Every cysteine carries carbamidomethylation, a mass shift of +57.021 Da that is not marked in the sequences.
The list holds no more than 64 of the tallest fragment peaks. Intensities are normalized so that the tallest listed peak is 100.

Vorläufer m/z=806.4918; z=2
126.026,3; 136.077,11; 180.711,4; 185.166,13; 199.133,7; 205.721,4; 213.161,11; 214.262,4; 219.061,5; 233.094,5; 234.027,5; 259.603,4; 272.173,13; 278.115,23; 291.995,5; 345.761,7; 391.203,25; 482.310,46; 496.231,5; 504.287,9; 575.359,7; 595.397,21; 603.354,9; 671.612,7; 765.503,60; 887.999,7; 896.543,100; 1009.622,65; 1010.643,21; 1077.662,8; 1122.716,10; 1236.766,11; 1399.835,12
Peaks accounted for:
272.17	y2
482.31	y4
595.40	y5
765.50	y7
896.54	y8
1009.62	y9
1122.72	y10
1236.77	y11
213.16	b2
603.35	b5
185.17	a2
575.36	a5
278.12	int(YN)
391.20	int(LYN)
504.29	int(LYNL)
136.08	immonium Y
Match: VLYNLIMGLLPLPR, probability 0.99
Monoisotopic mass: 1610.9582 Da
Precursor mass error: +6.7 ppm
Matched intensity: 79%
Backbone bonds with an ion: 9 of 13
Protein match: Bcl-2-binding component 3, isoforms 1/2 (BBC3, Q9BXH1)
Species: Homo sapiens
Measured neutral mass: 1610.969 Da
Residues the ladder does not order: V1-L2, G8-L9, P11-L12, P13-R14

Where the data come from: Organism(s): Homo sapiens. Cleavage enzyme: trypsin. Fragmentation technique: HCD.